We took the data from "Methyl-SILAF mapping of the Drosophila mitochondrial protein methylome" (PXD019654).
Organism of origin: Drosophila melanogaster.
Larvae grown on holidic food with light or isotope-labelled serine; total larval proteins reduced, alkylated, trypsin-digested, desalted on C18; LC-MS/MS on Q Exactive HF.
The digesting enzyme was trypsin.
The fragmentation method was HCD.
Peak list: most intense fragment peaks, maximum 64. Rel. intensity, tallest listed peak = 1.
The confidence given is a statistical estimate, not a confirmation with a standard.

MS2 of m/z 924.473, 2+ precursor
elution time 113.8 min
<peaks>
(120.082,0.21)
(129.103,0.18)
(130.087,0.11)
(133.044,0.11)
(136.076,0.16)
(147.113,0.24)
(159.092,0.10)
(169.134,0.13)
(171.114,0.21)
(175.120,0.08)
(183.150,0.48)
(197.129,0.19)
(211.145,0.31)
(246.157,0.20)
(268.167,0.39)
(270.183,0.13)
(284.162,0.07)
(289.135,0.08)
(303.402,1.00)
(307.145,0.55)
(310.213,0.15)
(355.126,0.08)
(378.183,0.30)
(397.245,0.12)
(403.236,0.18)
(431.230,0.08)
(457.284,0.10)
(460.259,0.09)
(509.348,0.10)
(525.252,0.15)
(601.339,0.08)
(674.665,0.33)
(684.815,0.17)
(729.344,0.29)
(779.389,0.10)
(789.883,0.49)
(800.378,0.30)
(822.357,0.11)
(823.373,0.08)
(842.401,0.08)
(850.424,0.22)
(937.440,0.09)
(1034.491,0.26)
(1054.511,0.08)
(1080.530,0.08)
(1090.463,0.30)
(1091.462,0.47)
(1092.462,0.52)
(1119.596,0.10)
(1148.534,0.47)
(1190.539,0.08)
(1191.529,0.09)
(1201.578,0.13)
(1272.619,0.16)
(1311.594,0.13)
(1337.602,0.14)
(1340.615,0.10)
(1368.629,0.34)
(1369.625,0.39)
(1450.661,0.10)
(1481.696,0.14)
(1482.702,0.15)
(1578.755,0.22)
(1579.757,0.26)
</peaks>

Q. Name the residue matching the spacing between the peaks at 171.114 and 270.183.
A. They sit 99.069 apart, and that matches valine (V) (residue mass 99.068).

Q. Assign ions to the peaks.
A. 147.113: y1, 307.145: y2, 378.183: y3, 525.252: y4, 729.344: y6, 800.378: y7, 937.440: y8, 1034.491: y9, 1148.534: y11, 1311.594: y12, 1368.629: y13, 684.815: y13++, 1481.696: y14, 1578.755: y15, 789.883: y15++, 171.114: b2, 270.183: b3, 1119.596: b12, 129.103: y1-H2O, 130.087: y1-NH3, 289.135: y2-H2O, 268.167: int PLG, 310.213: int VPL, 431.230: int PLGY, 120.082: imm(F), 133.044: imm(C(cam)), 136.076: imm(Y), 1369.625: y13 M+1, 1482.702: y14 M+1, 1579.757: y15 M+1

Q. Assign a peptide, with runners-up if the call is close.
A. LGVPLGYGGPHAGFFAC[+57.0215]K
Assignment confidence: firm, 99%
Close rivals: none

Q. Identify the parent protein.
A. Glycine cleavage system P protein (Gldc, Q9VH09), residues 294 to 311.